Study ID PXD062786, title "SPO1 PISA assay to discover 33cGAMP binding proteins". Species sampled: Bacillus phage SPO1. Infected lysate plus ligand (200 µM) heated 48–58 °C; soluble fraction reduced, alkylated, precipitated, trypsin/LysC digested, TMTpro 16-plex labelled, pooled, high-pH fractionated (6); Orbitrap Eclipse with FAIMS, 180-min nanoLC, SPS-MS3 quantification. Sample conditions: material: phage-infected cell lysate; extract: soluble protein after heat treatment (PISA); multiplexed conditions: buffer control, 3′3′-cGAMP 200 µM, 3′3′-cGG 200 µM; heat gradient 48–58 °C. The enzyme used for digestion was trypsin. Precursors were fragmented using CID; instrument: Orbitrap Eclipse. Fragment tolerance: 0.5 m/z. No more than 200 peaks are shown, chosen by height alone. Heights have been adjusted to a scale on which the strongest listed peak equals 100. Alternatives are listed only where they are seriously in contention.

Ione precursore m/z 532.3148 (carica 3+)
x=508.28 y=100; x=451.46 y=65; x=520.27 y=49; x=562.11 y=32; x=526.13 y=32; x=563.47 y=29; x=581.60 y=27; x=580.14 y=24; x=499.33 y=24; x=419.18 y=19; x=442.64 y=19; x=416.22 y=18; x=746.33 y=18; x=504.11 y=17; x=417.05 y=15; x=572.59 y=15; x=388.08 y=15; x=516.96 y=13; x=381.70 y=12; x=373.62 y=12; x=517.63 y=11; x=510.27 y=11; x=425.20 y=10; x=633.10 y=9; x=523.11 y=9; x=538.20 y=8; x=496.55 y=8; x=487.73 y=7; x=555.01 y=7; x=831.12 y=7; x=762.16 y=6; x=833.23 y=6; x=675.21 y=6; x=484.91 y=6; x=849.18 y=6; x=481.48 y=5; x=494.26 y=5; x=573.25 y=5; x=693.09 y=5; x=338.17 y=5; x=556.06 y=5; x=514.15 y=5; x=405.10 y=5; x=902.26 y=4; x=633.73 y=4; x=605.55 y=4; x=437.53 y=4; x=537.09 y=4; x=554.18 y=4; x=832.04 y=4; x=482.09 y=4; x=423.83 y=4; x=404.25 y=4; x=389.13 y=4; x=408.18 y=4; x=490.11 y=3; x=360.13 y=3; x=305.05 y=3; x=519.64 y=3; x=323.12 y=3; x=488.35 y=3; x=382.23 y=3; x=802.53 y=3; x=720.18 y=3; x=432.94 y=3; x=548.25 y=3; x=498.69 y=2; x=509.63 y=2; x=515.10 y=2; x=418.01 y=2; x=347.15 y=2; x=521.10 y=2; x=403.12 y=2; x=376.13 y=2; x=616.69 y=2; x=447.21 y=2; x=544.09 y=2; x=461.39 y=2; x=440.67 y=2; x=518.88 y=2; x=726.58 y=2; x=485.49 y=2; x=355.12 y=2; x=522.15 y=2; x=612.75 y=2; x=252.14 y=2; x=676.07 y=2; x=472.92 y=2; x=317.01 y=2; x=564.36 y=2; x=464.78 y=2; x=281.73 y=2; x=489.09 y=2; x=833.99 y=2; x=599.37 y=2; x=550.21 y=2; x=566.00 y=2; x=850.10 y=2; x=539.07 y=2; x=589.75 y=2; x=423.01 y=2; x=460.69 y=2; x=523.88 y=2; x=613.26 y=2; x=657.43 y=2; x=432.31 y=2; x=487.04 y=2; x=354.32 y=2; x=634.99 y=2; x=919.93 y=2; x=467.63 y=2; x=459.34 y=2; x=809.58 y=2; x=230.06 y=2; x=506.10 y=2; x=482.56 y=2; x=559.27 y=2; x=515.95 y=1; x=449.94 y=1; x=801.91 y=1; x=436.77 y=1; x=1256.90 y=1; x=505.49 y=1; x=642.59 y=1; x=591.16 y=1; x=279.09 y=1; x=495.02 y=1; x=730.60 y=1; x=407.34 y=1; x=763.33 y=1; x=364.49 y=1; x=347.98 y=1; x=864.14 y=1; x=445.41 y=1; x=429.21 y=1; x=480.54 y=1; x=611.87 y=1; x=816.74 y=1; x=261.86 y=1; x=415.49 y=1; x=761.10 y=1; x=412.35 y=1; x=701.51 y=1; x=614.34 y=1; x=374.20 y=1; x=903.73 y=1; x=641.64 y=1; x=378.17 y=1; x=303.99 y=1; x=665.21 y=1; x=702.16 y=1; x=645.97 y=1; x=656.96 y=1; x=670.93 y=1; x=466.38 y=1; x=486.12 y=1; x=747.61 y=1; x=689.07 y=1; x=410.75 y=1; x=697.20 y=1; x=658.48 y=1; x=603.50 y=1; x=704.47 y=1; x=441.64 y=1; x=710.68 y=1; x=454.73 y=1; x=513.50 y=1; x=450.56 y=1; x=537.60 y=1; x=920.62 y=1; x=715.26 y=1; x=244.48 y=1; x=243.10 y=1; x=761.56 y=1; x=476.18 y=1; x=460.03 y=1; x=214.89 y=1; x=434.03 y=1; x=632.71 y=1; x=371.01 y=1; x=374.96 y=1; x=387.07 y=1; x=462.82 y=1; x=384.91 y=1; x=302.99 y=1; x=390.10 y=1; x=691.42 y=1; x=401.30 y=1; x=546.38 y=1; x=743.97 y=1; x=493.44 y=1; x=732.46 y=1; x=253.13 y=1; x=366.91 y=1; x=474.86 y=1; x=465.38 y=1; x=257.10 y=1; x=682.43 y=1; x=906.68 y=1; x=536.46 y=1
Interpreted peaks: 451.46 [y1] | 508.28 [y2] | 605.55 [y3] | 516.96 [y7 2+] | 581.60 [y8 2+] | 563.47 [b2] | 373.62 [b4-H2O 2+] | 564.36 [b2 M+1]
Call: [+304.2071]-EEISNLPGK[+304.2071]
Reliability: 0.65